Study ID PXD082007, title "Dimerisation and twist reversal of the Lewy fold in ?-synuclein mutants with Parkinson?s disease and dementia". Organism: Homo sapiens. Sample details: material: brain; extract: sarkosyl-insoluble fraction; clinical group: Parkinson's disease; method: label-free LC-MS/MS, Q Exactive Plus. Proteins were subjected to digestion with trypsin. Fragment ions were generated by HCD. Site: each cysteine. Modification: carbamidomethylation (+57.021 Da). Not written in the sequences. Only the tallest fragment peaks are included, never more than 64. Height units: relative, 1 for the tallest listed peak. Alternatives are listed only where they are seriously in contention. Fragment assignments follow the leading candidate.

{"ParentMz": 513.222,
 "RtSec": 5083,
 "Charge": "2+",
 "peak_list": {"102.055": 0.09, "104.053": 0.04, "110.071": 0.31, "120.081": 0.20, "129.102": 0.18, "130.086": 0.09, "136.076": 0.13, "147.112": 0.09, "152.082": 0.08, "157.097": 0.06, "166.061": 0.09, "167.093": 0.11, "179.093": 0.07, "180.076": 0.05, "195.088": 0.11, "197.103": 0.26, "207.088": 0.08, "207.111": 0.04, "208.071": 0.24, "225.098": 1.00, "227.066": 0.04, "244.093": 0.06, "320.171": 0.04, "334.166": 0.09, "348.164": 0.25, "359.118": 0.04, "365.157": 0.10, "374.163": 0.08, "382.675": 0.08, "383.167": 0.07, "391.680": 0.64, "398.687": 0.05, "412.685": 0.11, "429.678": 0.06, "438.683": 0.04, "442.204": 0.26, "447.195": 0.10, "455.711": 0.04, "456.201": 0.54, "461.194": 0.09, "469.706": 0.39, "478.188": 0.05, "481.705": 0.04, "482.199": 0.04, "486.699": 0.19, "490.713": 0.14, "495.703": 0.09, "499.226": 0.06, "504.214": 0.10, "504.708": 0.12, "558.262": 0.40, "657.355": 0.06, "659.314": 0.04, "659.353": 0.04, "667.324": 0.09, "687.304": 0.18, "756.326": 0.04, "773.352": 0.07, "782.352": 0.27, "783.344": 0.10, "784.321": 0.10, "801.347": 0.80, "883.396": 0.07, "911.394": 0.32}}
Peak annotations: 147.112 = y1; 667.324 = y5; 334.166 = y5++; 782.352 = y6; 391.680 = y6++; 911.394 = y7; 456.201 = y7++; 244.093 = b2; 359.118 = b3; 129.102 = y1-H2O; 130.086 = y1-NH3; 382.675 = y6-H2O++; 383.167 = y6-NH3++; 447.195 = y7-H2O++; 227.066 = b2-NH3; 504.214 = p-H2O++; 504.708 = p-NH3++; 102.055 = imm(E); 104.053 = imm(M)
Likeliest peptide: NEDTMKCK
Estimated probability: 0.90
Mods: only the fixed ones | Calculated mass: 1024.4318 Da | Intensity explained: 31% | Protein match: Interferon-inducible protein AIM2 (AIM2, O14862) | Species: Homo sapiens | Order not fixed by the main ion series: T4-C7